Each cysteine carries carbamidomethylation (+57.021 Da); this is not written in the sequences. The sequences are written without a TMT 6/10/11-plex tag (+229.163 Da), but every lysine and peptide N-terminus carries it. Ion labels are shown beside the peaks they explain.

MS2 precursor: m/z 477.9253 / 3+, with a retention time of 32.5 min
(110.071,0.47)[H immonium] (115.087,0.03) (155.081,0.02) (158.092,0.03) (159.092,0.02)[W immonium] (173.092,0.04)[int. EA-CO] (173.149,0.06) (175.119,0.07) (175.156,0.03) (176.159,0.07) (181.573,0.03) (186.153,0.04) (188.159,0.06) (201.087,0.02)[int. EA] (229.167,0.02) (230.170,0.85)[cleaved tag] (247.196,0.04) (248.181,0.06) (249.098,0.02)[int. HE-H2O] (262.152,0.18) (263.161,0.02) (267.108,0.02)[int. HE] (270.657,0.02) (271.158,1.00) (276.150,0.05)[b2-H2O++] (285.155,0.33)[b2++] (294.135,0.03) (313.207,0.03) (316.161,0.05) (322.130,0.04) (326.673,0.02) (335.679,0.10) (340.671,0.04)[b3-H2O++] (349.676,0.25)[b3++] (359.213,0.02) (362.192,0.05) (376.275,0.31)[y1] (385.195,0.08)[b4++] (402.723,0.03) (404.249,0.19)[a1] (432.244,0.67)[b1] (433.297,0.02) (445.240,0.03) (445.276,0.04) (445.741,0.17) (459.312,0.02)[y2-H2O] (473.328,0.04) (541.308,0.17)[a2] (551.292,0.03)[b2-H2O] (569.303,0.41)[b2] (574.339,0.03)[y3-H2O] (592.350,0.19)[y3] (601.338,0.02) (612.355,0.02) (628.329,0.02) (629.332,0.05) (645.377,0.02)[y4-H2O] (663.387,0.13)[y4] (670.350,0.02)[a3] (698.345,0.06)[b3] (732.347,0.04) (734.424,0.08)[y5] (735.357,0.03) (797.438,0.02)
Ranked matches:
#1 W(ox)HEAADTK | 0.75
Neutral mass: 1430.754 Da

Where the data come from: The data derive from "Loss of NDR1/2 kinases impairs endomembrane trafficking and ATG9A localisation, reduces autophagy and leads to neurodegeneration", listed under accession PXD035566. The sample material stems from Mus musculus. Experimental condition: strain: C57BL/6J background; material: hippocampus; time: postnatal day 20; extract: total proteome (phospho-enrichment flow-through), high-pH reversed-phase fraction; tmt mix: 5 control and 5 Ndr1/2 double knockout hippocampi; fraction: high-pH fraction 4. Peptides were produced with trypsin as the protease. These are HCD spectra acquired on Orbitrap Eclipse.